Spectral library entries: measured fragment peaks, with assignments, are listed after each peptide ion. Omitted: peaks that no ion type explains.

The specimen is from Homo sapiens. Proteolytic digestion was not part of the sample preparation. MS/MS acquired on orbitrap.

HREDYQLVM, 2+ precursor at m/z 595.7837
	84.045;46 (E-H2O immonium)
	86.097;214 (L/I immonium)
	101.071;27 (Q immonium)
	102.055;19 (E immonium)
	104.053;16 (M immonium)
	110.072;45 (H immonium)
	136.076;76 (Y immonium)
	150.059;54 (y1+)
	185.165;19 (int LV-CO)
	213.160;21 (int LV)
	242.150;12 (int QL)
	249.127;42 (y2+)
	462.720;14 (b7-H2O++)
	463.214;21 (b7-NH3++)
	538.236;24 (b4+)
	701.300;30 (b5+)
	801.359;145 (a6+)
	829.359;999 (b6+)
	914.447;198 (a7+)
	942.444;658 (b7+)
	1041.506;92 (b8+)
Estimated confidence: 99%

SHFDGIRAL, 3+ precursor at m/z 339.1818
	86.097;999 (L/I immonium)
	114.092;227 (y1-H2O+)
	120.081;193 (F immonium)
	132.102;126 (y1+)
	197.104;58 (a2+)
	225.099;423 (b2+)
	342.214;62 (y3-NH3+)
	359.240;981 (y3+)
	372.167;104 (b3+)
	472.325;135 (y4+)
	487.192;54 (b4+)
	516.220;49 (a5+)
	526.204;41 (b5-H2O+)
	529.346;126 (y5+)
	544.215;165 (b5+)
	795.389;258 (b7-H2O+)
	813.400;134 (b7+)
Estimated confidence: 99%

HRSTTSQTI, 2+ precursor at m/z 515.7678
	74.061;109 (T immonium)
	84.045;77 (Q-NH3 immonium)
	86.097;213 (L/I immonium)
	101.071;84 (Q immonium)
	110.072;438 (H immonium)
	132.102;118 (y1+)
	215.139;52 (y2-H2O+)
	233.150;288 (y2+)
	294.167;61 (b2+)
	507.257;38 (parent-NH3++)
	583.294;55 (b5+)
	652.314;123 (b6-H2O+)
	670.326;131 (b6+)
	770.389;338 (a7+)
	780.380;399 (b7-H2O+)
	798.385;999 (b7+)
	881.419;466 (b8-H2O+)
	899.428;387 (b8+)
Estimated confidence: 99%

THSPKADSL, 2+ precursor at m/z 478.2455
	70.066;289 (P immonium)
	74.061;68 (a1+)
	84.081;77 (K-NH3 immonium)
	86.097;169 (L/I immonium)
	110.072;88 (H immonium)
	132.102;52 (y1+)
	211.119;83 (a2+)
	219.134;90 (y2+)
	239.114;893 (b2+)
	308.135;49 (b3-H2O+)
	313.187;66 (int SPK)
	326.146;194 (b3+)
	369.183;42 (b7++)
	384.225;68 (int SPKA)
	403.693;89 (b8-H2O++)
	412.699;76 (b8++)
	499.251;146 (int PKADS)
	533.292;88 (y5+)
	630.346;259 (y6+)
	699.367;73 (y7-H2O+)
	717.379;617 (y7+)
	836.426;161 (y8-H2O+)
	854.437;418 (y8+)
	955.484;999 (parent+)
Estimated confidence: 99%